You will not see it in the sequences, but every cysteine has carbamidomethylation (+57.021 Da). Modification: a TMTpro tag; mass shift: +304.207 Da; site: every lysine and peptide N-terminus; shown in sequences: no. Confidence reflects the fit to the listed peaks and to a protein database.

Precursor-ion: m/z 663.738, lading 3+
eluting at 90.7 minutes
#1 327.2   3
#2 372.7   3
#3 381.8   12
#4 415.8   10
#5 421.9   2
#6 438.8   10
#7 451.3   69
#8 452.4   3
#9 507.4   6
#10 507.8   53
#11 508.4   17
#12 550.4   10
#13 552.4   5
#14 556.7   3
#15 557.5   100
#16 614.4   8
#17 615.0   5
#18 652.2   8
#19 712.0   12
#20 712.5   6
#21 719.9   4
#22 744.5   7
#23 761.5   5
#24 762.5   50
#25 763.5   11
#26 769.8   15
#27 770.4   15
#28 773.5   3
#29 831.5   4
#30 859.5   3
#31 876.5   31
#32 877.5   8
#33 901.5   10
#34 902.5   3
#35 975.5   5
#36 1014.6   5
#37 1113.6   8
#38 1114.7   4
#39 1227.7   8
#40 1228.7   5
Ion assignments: y1 = 451.3; y2 = 550.4; y4 = 762.5; y4 2+ = 381.8; y5 = 876.5; y5 2+ = 438.8; y6 = 975.5; b5 = 773.5; b6 2+ = 415.8; b7 = 901.5; b8 = 1014.6; b8 2+ = 507.8; b9 = 1113.6; b9 2+ = 557.5; b10 = 1227.7; b10 2+ = 614.4; b13 2+ = 769.8; y4-H2O = 744.5; y5-NH3 = 859.5; y1 M+1 = 452.4; y4 M+1 = 763.5; y5 M+1 = 877.5; b7 M+1 = 902.5; b9 M+1 = 1114.7; b10 M+1 = 1228.7
Best candidate: ANGILGALVNPDVK
Certainty: confident
Competing matches: none
Elemental formula: C77[13C]14H155N19[15N]4O25; Explained intensity: 82%; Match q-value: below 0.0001; Source protein: Aldehyde dehydrogenase, PaaZ (KY5_4116c, A0A291QCD0); Position in protein: 391-404; Protein's organism: Streptomyces formicae; Precursor neutral mass: 1988.192 Da; Order not fixed by the main ion series: A1-L5, P11-D12

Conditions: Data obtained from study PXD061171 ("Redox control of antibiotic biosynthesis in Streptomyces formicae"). Sample origin: Streptomyces formicae. Conditions of this sample: material: whole-cell biomass; medium: SFM agar; time: 5 days growth. Digested with trypsin. The measurements used Orbitrap Eclipse as the mass spectrometer and CID for fragmentation. The fragment scans are low resolution (about ±0.5 m/z).